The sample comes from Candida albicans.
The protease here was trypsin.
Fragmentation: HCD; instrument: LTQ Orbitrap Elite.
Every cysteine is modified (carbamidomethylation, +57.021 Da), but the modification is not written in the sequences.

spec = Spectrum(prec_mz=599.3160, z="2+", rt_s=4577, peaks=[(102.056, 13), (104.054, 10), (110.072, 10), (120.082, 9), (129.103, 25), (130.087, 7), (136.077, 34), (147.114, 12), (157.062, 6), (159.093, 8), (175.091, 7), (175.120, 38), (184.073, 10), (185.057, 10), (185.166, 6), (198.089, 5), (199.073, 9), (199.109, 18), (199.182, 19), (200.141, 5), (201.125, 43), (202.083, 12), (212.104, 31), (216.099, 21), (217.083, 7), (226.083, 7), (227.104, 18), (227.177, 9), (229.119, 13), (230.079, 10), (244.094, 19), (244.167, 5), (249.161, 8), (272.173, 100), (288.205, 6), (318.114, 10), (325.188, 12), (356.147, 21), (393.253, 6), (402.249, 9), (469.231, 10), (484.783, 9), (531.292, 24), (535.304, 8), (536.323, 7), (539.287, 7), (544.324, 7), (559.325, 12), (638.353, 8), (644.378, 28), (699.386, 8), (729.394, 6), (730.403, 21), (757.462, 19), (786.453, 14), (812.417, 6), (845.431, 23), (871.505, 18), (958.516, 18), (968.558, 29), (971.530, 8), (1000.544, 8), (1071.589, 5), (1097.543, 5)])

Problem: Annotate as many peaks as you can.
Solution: 175.12 y(1)+, 288.21 y(2)+, 402.25 y(3)+, 531.29 y(4)+, 644.38 y(5)+, 757.46 y(6)+, 871.51 y(7)+, 968.56 y(8)+, 484.78 y(8)++, 230.08 b(2)+, 202.08 a(2)+, 325.19 PNL internal, 102.06 E immonium

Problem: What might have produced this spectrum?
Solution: NDPNLLENIR (0.99)

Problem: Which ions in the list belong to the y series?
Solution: y1, y2, y3, y4, y5, y6, y7 and y8.